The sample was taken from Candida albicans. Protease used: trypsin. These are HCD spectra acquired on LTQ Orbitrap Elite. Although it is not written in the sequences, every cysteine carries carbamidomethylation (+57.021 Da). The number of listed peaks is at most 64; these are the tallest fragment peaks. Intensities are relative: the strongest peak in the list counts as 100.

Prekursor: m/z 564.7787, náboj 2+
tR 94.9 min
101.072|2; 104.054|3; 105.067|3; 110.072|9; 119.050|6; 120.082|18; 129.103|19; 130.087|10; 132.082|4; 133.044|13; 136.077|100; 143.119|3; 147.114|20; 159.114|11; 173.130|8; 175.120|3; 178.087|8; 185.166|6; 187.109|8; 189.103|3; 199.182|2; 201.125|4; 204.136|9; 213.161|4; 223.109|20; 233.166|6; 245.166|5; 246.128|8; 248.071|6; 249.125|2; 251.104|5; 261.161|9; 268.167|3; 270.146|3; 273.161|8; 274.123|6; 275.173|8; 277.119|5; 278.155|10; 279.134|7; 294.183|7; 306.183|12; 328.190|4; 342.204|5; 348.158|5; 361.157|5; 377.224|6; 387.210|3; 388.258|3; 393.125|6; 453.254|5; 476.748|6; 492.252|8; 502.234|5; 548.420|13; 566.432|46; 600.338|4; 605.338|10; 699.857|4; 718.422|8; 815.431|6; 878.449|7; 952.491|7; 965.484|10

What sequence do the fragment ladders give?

Taking the precursor at m/z 564.7787 with its charge of 2+, we get a neutral mass of 1127.543 Da.

y series, C-terminal residue first, counted from water plus a proton (19.018):
y1 147.114: +128.096 = K
y2 278.155: +131.041 = M
y3 377.224: +99.069 = V
y4 492.252: +115.028 = D
y5 605.338: +113.086 = L/I
y6 718.422: +113.084 = L/I
y7 878.449: +160.027 = C(+57.02)
y8 965.484: +87.035 = S
From the final y ion to the whole peptide (MH+): 163.07 = Y

Calculated mass 1127.536 Da; matched peptide YSCLLDVMK. The steps do not tell L from I, so the letters chosen there are not shown by the ladders.

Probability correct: 99%
Identified fragments:
immonium M: 104.05
y1-H2O: 129.10
y1-NH3: 130.09
immonium C(cam): 133.04
immonium Y: 136.08
y1: 147.11
a2: 223.11
b2: 251.10
y2: 278.16
internal LDV: 328.19
internal LLD: 342.20
internal SCL: 361.16
y3: 377.22
internal CLL: 387.21
b3-H2O: 393.13
y4: 492.25
internal CLLD: 502.23
y5: 605.34
y6: 718.42
y7: 878.45
y8: 965.48